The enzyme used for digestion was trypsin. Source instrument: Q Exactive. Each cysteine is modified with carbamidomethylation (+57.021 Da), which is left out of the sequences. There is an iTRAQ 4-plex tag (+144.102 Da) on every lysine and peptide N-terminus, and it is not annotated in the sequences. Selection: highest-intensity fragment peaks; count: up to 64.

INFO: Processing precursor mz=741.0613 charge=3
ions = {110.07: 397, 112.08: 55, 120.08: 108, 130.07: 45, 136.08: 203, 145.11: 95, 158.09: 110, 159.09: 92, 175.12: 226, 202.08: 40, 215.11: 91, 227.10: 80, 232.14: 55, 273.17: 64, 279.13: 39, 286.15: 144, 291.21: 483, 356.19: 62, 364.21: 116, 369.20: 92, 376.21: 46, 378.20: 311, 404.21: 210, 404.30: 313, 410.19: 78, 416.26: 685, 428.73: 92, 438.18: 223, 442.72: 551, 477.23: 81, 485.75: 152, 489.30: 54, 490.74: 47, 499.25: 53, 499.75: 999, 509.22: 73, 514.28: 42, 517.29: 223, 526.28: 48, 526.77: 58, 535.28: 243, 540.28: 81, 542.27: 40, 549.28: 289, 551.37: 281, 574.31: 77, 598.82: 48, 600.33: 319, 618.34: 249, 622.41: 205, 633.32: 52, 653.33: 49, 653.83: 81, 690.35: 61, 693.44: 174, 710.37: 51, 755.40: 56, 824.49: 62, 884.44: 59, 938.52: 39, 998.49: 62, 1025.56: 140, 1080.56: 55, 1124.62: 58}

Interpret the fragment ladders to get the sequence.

Since the precursor at m/z 741.0613 has charge 3+, its neutral mass is 2220.162 Da.

y ladder, read from the C-terminal end, beginning with water plus a proton (19.018):
y1 291.21: +272.19 = K(+144.10)
y2 404.30: +113.09 = L/I
y3 551.37: +147.07 = F
y4 622.41: +71.04 = A
y5 693.44: +71.03 = A
y6 824.49: +131.05 = M
y7 938.52: +114.03 = N
y8 1025.56: +87.04 = S
y9 1124.62: +99.06 = V
The gap from the last y ion to the whole peptide (MH+) is 1096.55, which corresponds to a gap, left open

b series, read from the N-terminus, beginning at a proton (1.007):
b(n) 273.17: +272.16 = perhaps Q, or A + G, after taking off the terminal +144.10 (order unknown)
b(n) 404.21: +131.04 = M
b(n) 517.29: +113.08 = L/I
b(n) 618.34: +101.05 = T
b(n) 755.40: +137.06 = H
b(n) 884.44: +129.04 = E
b(n) 998.49: +114.05 = N

From b 998.49, y 1124.62 and the neutral mass: 99.07 = V

Together the steps give [272.16 Da]MLTHENVVSNMAAFLK, with each open stretch written as its mass. Any L could be I.

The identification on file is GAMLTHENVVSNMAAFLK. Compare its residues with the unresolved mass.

The gap of 272.16 is (itraq4)-GA, calculated 272.161.
The whole peptide comes to 2220.164 Da, against 2220.162 measured.

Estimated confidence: confident
Fragment assignments:
  291.21 y1
  404.30 y2
  551.37 y3
  622.41 y4
  693.44 y5
  824.49 y6
  938.52 y7
  1025.56 y8
  1124.62 y9
  273.17 b2
  404.21 b3
  517.29 b4
  618.34 b5
  755.40 b6
  378.20 b6++
  884.44 b7
  442.72 b7++
  998.49 b8
  499.75 b8++
  549.28 b9++
  598.82 b10++
  600.33 b5-H2O
  369.20 b6-H2O++
  490.74 b8-H2O++
  540.28 b9-H2O++
  633.32 b11-H2O++
  690.35 b12-H2O++
  376.21 a3
  489.30 a4
  202.08 internal SN
  110.07 imm. H
  120.08 imm. F
  145.11 tag ion